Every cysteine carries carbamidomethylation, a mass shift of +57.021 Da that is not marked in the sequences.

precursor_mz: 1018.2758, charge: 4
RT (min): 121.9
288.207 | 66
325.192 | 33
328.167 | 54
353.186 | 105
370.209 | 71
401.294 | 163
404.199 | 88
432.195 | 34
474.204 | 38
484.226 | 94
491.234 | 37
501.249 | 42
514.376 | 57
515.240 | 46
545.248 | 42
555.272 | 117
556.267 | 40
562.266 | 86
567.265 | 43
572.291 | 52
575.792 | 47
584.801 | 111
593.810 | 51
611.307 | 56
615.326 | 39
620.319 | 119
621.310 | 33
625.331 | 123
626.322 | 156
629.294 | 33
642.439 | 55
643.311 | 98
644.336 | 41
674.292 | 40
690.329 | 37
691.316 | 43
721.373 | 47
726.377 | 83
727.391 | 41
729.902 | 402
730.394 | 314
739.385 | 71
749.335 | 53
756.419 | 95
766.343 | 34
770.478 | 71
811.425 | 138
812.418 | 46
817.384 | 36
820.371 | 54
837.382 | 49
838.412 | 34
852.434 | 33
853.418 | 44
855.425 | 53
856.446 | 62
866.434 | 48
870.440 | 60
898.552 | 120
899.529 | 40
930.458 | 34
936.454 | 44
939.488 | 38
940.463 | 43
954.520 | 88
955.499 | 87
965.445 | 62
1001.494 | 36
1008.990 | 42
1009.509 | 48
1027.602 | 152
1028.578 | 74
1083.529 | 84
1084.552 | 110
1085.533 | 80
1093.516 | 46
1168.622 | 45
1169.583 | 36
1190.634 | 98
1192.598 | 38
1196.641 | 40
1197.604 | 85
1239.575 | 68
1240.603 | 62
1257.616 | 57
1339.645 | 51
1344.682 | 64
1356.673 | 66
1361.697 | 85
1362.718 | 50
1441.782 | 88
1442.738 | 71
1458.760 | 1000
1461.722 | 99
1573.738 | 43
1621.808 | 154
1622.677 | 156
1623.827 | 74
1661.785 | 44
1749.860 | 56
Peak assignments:
- y2, 288.207
- b3-NH3, 353.186
- b3, 370.209
- y3, 401.294
- b4-NH3, 484.226
- b4, 501.249
- y4, 514.376
- b5, 572.291
- a6, 615.326
- y5, 642.439
- b6, 643.311
- y10-NH3++, 644.336
- y12-NH3++, 721.373
- y12++, 729.902
- b7-NH3, 739.385
- b7, 756.419
- y6, 770.478
- y13++, 811.425
- b8-H2O, 852.434
- b8-NH3, 853.418
- y14-H2O++, 866.434
- b8, 870.440
- y7, 898.552
- y15-H2O++, 930.458
- y15++, 939.488
- b9-NH3, 940.463
- y17-H2O++, 1001.494
- y8, 1027.602
- y18-NH3++, 1083.529
- b10, 1085.533
- b11-NH3, 1169.583
- y9, 1190.634
- b12-NH3, 1240.603
- b12, 1257.616
- b13-NH3, 1339.645
- y11-NH3, 1344.682
- b13, 1356.673
- y11, 1361.697
- y24++, 1442.738
- y12, 1458.760
- y13, 1621.808
- y14, 1749.860
Shortlist:
  QQIMAALNSQTAVQFQQYAAQQYPGNYEQQQILIR 99%
Mods: none | Precursor error: +15.3 ppm | Explained intensity: 53% | Bond coverage: 23 of 34 | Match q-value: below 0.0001 | Source protein: Golgi resident protein GCP60 (ACBD3, Q9H3P7) | Location: 244-278 | Taxon: Homo sapiens | Measured neutral mass: 4069.074 Da

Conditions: The material is from Homo sapiens. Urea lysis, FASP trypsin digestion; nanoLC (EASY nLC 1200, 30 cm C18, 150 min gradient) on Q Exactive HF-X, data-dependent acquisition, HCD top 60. Experimental condition: strain: HK-2; material: cells. The proteins underwent trypsin digestion. The fragments were produced by HCD.